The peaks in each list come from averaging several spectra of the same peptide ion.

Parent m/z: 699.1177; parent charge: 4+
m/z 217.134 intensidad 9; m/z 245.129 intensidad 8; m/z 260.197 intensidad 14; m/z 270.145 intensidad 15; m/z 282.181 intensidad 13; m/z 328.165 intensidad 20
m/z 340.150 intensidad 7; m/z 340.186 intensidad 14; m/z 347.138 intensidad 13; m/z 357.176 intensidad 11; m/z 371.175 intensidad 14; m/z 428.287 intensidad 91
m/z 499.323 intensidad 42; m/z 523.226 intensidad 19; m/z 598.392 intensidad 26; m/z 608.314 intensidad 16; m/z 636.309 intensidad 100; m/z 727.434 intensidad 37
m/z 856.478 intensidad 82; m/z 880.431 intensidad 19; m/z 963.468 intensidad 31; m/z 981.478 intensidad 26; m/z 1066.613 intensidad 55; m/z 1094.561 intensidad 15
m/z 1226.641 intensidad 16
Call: AADAHGIPFTLSTVSVC[Carbamidomethyl]PIEEVAPAIK - 99%
Chemical formula: C125H201N31O39S; Bond coverage: 13 of 26; Species: Escherichia coli; Order not fixed by the main ion series: A1-G6, P8-F9, S12-V16, P18-I19, P24-A25, I26-K27
Explained peaks: 217.13 is int(PF-CO) | 245.13 is int(PF) | 260.20 is y2 | 282.18 is int(PAI) | 340.19 is int(PIE) | 347.14 is int(SVC[Carbamidomethyl]) | 371.18 is int(C[Carbamidomethyl]PI) | 428.29 is y4 | 499.32 is y5 | 523.23 is b6 | 598.39 is y6 | 608.31 is a7 | 636.31 is b7 | 727.43 is y7 | 856.48 is y8 | 880.43 is b9 | 963.47 is b10-H2O | 981.48 is b10 | 1066.61 is y10 | 1094.56 is b11 | 1226.64 is y11

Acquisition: organism=Escherichia coli. Precursor fragmentation: HCD.